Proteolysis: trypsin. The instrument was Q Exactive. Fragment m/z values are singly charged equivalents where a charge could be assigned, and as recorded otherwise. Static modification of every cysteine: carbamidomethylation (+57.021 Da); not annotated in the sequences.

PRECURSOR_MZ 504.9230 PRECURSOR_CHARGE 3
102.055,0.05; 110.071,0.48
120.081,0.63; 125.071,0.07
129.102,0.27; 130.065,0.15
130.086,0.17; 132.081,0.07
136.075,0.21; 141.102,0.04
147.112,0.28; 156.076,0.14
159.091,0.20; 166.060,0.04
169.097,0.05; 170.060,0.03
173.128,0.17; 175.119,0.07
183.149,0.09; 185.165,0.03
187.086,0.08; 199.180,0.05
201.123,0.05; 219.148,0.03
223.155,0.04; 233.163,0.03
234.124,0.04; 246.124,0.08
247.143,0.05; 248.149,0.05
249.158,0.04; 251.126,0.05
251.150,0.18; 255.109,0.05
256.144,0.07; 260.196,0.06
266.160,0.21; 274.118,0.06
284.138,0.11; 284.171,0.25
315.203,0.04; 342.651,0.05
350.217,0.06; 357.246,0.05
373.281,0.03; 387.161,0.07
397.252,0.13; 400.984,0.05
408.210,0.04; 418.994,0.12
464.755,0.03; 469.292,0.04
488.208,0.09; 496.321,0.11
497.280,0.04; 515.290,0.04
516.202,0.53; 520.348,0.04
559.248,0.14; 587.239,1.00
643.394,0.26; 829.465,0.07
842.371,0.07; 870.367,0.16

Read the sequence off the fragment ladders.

The neutral mass of the precursor (m/z 504.9230, 3+) is 1511.747 Da.

The y series goes from the C-terminus, and its starting value is water plus a proton (19.018):
y1 147.112: +128.094 = K
y2 284.171: +137.059 = H
y3 397.252: +113.081 = L/I
y4 496.321: +99.069 = V
y5 643.394: +147.073 = F
y6 829.465: +186.071 = W
What remains between the final y ion and the whole peptide (MH+)? 683.29 = a gap of unknown composition

With a proton (1.007) as the starting point, the b ladder from the N-terminus reads:
b 387.161: +386.154 = a gap of unknown composition
b 516.202: +129.041 = E
b 587.239: +71.037 = A
b 870.367: +283.128 = a gap consistent with P + W

Joining the ladders at b 587.239 and y 829.465: 97.06 = P

Combined: [386.154 Da]EAPWFVLHK. These steps give only the mass of each gap. L = Leu or Ile.

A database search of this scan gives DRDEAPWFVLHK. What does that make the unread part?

- DRD: calculated 386.155, observed 386.154
Calculated mass 1511.752 Da; observed 1511.747 Da.

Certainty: 99%
Peak labels: 147.112 y1 | 284.171 y2 | 397.252 y3 | 496.321 y4 | 643.394 y5 | 829.465 y6 | 387.161 b3 | 516.202 b4 | 587.239 b5 | 342.651 b6++ | 870.367 b7 | 129.102 y1-H2O | 130.086 y1-NH3 | 266.160 y2-H2O | 255.109 b2-NH3 | 488.208 a4 | 559.248 a5 | 842.371 a7 | 141.102 int AP-CO | 169.097 int AP | 219.148 int FV-CO | 223.155 int LH-CO | 247.143 int FV | 251.150 int LH | 256.144 int PW-CO | 284.138 int PW | 350.217 int VLH | 102.055 Imm-E | 110.071 Imm-H | 120.081 Imm-F | 159.091 Imm-W